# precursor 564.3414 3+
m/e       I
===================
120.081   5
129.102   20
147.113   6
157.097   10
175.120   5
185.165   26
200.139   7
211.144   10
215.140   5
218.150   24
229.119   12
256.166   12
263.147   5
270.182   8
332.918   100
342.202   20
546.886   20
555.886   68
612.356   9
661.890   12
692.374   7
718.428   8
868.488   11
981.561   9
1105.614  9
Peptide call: VGVIVELIDHTIAIAK
ID confidence: confident
PTMs: none; Formula: C78H135N19O22; Precursor error: -0.3 ppm; Intensity explained: 36%; Backbone bonds with an ion: 8 of 15; Protein: Isoniazid-induced protein IniA (iniA, P9WJ99); Residues: 33-48; Order taken from the database: V1-G2, E6-L7, D9-I14
Ions assigned: 218.150 (y2+) | 129.102 (a2+) | 342.202 (internal IVE) | 661.890 (y12++) | 256.166 (b3+) | 868.488 (y8+) | 157.097 (b2+) | 981.561 (y9+) | 612.356 (y11++) | 718.428 (y13++) | 270.182 (internal GVI) | 200.139 (y2-H2O+) | 147.113 (y1+)

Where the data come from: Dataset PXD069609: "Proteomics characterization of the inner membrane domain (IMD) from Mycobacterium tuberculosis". The sample under study is from Mycobacterium tuberculosis TBR27. Conditions of this sample: material: inner membrane domain fraction; medium: Middlebrook 7H9 with OADC. The digesting enzyme was trypsin. Instrument of acquisition: Q Exactive.